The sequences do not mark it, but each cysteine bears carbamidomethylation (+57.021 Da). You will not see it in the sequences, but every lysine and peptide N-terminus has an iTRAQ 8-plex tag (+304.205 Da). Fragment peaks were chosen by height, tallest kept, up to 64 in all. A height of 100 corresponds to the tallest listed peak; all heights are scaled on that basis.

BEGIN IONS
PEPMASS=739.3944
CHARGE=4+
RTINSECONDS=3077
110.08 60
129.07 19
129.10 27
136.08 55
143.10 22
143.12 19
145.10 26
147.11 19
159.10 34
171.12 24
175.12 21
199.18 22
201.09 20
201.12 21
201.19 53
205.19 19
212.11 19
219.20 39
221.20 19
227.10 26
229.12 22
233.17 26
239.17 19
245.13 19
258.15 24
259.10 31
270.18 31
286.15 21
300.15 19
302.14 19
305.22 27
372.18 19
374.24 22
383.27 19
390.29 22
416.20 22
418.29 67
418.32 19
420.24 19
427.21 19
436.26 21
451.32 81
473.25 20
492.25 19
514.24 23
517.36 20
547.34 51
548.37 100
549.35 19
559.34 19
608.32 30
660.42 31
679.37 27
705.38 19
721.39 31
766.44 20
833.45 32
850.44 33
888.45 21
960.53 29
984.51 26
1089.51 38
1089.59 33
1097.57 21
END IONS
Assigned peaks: y1 +K (451.32); y2 +P (548.37); b1 +I (418.29); b2 +E (547.34); b3 +I (660.42); b7 (960.53); b8 +E (1089.59); a1 (390.29); int(EIG) (300.15)
Rank 1: IEIGDGAELTAEFLYDEVHPK
Confidence in the match: 0.90
Molecular formula: C120[13C]14H208N30[15N]2O42
Source protein: Twinfilin, actin-binding protein, homolog 2 (Drosophila) (TWF2, A0ABI8A494)
Species: Felis catus
Measured neutral mass: 2953.548 Da
Order not fixed by the main ion series: G4-A7, L9-H19

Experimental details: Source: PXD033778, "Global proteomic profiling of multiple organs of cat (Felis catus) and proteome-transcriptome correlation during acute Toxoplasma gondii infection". organism=Felis catus. Recorded for this sample: time: 7 days post-infection. The proteins underwent trypsin digestion. Instrument: TripleTOF 5600.